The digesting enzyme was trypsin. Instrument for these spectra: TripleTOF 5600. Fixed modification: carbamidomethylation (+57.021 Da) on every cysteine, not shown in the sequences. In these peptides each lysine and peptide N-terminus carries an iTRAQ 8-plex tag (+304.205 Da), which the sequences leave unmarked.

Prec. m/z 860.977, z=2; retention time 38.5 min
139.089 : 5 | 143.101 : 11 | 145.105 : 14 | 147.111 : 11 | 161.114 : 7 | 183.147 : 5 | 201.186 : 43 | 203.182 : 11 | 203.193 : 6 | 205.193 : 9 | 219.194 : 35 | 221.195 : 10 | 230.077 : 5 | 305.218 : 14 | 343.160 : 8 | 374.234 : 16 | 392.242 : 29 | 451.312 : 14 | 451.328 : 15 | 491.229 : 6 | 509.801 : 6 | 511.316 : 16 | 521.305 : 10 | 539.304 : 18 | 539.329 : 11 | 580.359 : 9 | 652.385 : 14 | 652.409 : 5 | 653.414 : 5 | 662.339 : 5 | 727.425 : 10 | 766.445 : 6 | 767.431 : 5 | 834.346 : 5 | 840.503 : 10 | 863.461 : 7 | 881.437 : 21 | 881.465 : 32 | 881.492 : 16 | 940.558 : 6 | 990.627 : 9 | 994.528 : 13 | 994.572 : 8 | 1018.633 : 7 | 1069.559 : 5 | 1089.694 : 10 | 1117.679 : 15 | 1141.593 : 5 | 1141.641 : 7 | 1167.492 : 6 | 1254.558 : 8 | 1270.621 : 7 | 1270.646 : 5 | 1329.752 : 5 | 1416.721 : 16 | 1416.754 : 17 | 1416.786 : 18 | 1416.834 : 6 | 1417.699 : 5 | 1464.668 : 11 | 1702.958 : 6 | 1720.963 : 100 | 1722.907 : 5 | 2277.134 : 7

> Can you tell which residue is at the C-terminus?
K, that is, lysine.

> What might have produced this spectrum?
SFINDIFEK (confidence 99%)

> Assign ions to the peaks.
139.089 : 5 n/a | 143.101 : 11 n/a | 145.105 : 14 n/a | 147.111 : 11 n/a | 161.114 : 7 n/a | 183.147 : 5 n/a | 201.186 : 43 n/a | 203.182 : 11 n/a | 203.193 : 6 n/a | 205.193 : 9 n/a | 219.194 : 35 n/a | 221.195 : 10 n/a | 230.077 : 5 n/a | 305.218 : 14 n/a | 343.160 : 8 internal IND | 374.234 : 16 n/a | 392.242 : 29 b1 | 451.312 : 14 y1 | 451.328 : 15 n/a | 491.229 : 6 n/a | 509.801 : 6 n/a | 511.316 : 16 a2 | 521.305 : 10 b2-H2O | 539.304 : 18 b2 | 539.329 : 11 n/a | 580.359 : 9 y2 | 652.385 : 14 b3 | 652.409 : 5 n/a | 653.414 : 5 n/a | 662.339 : 5 n/a | 727.425 : 10 y3 | 766.445 : 6 b4 | 767.431 : 5 n/a | 834.346 : 5 n/a | 840.503 : 10 y4 | 863.461 : 7 b5-H2O | 881.437 : 21 n/a | 881.465 : 32 b5 | 881.492 : 16 n/a | 940.558 : 6 n/a | 990.627 : 9 n/a | 994.528 : 13 b6 | 994.572 : 8 n/a | 1018.633 : 7 n/a | 1069.559 : 5 y6 | 1089.694 : 10 n/a | 1117.679 : 15 n/a | 1141.593 : 5 n/a | 1141.641 : 7 b7 | 1167.492 : 6 n/a | 1254.558 : 8 n/a | 1270.621 : 7 n/a | 1270.646 : 5 b8 | 1329.752 : 5 y8 | 1416.721 : 16 n/a | 1416.754 : 17 n/a | 1416.786 : 18 n/a | 1416.834 : 6 n/a | 1417.699 : 5 n/a | 1464.668 : 11 n/a | 1702.958 : 6 n/a | 1720.963 : 100 parent | 1722.907 : 5 n/a | 2277.134 : 7 n/a

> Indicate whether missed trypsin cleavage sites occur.
No missed cleavages.